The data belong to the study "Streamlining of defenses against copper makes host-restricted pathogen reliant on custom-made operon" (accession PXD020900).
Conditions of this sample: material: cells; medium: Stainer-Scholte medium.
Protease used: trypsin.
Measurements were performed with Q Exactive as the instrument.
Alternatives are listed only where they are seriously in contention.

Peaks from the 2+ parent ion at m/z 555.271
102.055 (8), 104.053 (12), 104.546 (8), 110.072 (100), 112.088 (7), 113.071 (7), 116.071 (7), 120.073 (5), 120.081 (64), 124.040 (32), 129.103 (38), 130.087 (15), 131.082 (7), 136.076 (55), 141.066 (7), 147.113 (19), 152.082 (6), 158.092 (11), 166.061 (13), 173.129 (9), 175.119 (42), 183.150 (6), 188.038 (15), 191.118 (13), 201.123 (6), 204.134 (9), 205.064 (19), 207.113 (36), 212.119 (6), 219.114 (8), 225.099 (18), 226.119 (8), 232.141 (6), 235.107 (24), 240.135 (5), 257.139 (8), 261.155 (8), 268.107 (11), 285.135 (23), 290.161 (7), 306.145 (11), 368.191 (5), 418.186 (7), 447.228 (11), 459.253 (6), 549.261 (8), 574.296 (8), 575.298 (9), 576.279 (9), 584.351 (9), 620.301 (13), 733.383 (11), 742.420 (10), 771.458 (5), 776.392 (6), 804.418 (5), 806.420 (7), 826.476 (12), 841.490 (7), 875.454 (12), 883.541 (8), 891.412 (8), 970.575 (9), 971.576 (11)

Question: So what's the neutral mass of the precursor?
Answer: M = (m/z − 1.00728) × 2 = 1108.527 Da.

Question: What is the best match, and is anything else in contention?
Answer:
1. FADSIESGAGR: probable

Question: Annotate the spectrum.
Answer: [(102.06, "imm E"), (112.09, "imm R-NH3"), (120.08, "imm F"), (158.09, "y(1)-NH3"), (175.12, "y(1)"), (191.12, "a(2)"), (219.11, "b(2)"), (232.14, "y(2)"), (306.15, "a(3)"), (447.23, "y(5)"), (576.28, "y(6)"), (776.39, "y(8)"), (891.41, "y(9)")]
Probably co-isolated: AYAALATSADR [z=2] - b(2) 235.11, y(5) 549.26, y(6) 620.30, y(7) 733.38, y(8) 804.42, y(9) 875.45